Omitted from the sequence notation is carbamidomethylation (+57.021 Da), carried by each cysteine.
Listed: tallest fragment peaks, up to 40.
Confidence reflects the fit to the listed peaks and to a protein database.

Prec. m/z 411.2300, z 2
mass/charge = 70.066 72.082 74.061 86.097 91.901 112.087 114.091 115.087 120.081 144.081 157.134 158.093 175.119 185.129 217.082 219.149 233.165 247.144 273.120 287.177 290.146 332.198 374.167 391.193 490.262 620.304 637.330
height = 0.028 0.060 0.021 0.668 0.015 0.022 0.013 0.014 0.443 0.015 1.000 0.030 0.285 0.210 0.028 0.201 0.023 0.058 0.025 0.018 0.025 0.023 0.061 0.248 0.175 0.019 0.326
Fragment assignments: 175.119: y1, 290.146: y2, 391.193: y3, 490.262: y4, 637.330: y5, 185.129: b2, 332.198: b3, 158.093: y1-NH3, 273.120: y2-NH3, 374.167: y3-NH3, 620.304: y5-NH3, 157.134: a2, 217.082: internal TD, 219.149: internal FV-CO, 247.144: internal FV, 72.082: Imm-V, 74.061: Imm-T, 86.097: Imm-L/I, 112.087: Imm-R-NH3, 120.081: Imm-F
Putative peptide: AIFVTDR
Est. probability: 99%
Formula: C37H60N10O11 | Theoretical neutral mass: 820.4443 Da | Bonds covered: 5 of 6 | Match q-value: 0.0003 | Source protein: Unconventional myosin-Id (MYO1D, O94832) | Observed mass: 820.445 Da

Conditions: Material from Homo sapiens was analysed. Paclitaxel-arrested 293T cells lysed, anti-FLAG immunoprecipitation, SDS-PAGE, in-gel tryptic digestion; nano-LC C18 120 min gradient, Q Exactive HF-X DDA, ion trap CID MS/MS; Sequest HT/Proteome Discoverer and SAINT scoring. Digestion of the proteins employed trypsin. Dissociation method: HCD.